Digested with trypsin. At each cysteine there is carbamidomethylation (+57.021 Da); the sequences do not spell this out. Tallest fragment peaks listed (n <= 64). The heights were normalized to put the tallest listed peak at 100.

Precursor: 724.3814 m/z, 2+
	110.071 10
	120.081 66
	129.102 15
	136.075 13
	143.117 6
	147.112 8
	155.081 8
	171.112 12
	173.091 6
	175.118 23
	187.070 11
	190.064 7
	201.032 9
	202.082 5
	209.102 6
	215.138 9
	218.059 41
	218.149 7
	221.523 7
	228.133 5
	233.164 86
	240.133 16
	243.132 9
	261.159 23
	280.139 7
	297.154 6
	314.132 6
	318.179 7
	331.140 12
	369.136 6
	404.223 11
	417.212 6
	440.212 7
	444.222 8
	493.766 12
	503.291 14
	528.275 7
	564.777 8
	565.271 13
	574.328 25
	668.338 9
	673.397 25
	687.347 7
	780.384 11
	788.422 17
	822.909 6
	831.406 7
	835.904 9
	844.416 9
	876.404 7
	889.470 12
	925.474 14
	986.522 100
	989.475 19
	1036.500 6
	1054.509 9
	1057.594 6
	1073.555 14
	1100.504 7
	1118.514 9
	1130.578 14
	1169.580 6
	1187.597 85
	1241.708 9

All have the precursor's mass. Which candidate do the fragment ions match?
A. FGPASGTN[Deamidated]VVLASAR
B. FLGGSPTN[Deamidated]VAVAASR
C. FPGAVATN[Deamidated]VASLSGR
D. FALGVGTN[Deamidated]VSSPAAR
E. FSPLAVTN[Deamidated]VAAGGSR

(B)
The number of matched b and y ions is 2 for A, 14 for B, 1 for C, 1 for D and 2 for E.

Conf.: confident, 99%
Identified fragments:
175.118 → y1
404.223 → y4
503.291 → y5
574.328 → y6
673.397 → y7
788.422 → y8
889.470 → y9
986.522 → y10
493.766 → y10^2+
1073.555 → y11
1130.578 → y12
1187.597 → y13
261.159 → b2
318.179 → b3
528.275 → y11-18^2+
444.222 → b5-18
1169.580 → b13-17
233.164 → a2
143.117 → LG-28 internal
171.112 → LG internal
202.082 → GGS internal
228.133 → LGG internal
314.132 → PTN[Deamidated] internal
120.081 → F immonium